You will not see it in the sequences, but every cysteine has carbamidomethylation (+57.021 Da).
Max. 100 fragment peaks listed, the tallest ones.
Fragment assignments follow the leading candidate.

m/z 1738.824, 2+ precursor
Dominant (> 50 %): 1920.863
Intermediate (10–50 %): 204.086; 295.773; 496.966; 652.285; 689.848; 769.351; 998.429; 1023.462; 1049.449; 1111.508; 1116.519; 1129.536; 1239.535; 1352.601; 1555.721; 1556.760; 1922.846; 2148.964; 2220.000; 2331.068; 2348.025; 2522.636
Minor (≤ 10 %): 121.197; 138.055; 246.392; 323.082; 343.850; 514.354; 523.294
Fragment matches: 652.29 is y5, 1023.46 is y8, 1239.54 is y10, 1352.60 is y11, 1920.86 is y16, 1129.54 is b11, 998.43 is b10-H2O, 1111.51 is b11-H2O
Shortlist:
- SAGTVELDDQIQANLPDEQVLSEEEIDENFK via the M+1 peak (speculative)
- SAGTVELDDQIQAN(deam)LPDEQVLSEEEIDENFK (speculative)
Deamidation and a 13C precursor both add about 1 Da.
Neutral mass: 3475.633 Da (M+1 peak)

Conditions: The sample was prepared from Homo sapiens. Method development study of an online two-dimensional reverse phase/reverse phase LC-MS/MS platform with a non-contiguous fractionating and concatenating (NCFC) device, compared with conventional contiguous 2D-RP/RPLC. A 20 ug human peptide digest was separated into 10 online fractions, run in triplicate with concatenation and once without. Conditions of this sample: fraction: 08. The sample was digested using trypsin. Fragmentation by HCD.